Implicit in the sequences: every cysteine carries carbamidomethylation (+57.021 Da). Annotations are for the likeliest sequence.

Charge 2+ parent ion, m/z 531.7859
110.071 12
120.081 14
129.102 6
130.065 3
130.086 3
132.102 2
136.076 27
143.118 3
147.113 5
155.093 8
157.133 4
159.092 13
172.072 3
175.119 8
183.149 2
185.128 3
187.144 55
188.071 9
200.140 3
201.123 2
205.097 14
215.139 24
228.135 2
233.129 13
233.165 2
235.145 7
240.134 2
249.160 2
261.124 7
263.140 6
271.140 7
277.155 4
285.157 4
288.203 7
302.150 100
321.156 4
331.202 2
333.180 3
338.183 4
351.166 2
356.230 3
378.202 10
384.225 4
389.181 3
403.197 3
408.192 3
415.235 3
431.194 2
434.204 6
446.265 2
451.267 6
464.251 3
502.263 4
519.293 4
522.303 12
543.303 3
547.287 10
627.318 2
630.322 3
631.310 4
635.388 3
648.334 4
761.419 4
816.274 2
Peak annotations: Y immonium 136.076 | W immonium 159.092 | int(GN) 172.072 | a(2) 187.144 | int(NL-CO) 200.140 | y(1) 205.097 | b(2) 215.139 | int(NL) 228.135 | int(YV-CO) 235.145 | int(LY-CO) 249.160 | int(YV) 263.140 | int(VGN) 271.140 | int(LY) 277.155 | int(GNL) 285.157 | y(2) 302.150 | b(3) 378.202 | int(VGNL) 384.225 | y(3) 415.235 | int(YVGN) 434.204 | b(6)-H2O 630.322 | b(6)-NH3 631.310 | b(6) 648.334 | b(7) 761.419
Top candidate: TLYVGNLPW
Certainty: 0.98
Competing matches: none found
Mods: none
Chemical formula: C52H75N11O13
Matched intensity: 61%
Bonds covered: 5 of 8
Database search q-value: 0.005
From protein: RNA-binding protein (GQ588_03120, A0A857DFX5)
Order not fixed by the main ion series: T1-L2, V4-N6

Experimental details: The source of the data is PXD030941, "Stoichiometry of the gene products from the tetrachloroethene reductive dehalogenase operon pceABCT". Species sampled: Dehalobacter restrictus. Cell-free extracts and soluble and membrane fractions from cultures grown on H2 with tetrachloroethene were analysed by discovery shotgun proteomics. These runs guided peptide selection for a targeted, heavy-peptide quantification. Proteolysis was carried out with trypsin. Note that the data were acquired on Orbitrap Exploris 480 with HCD fragmentation.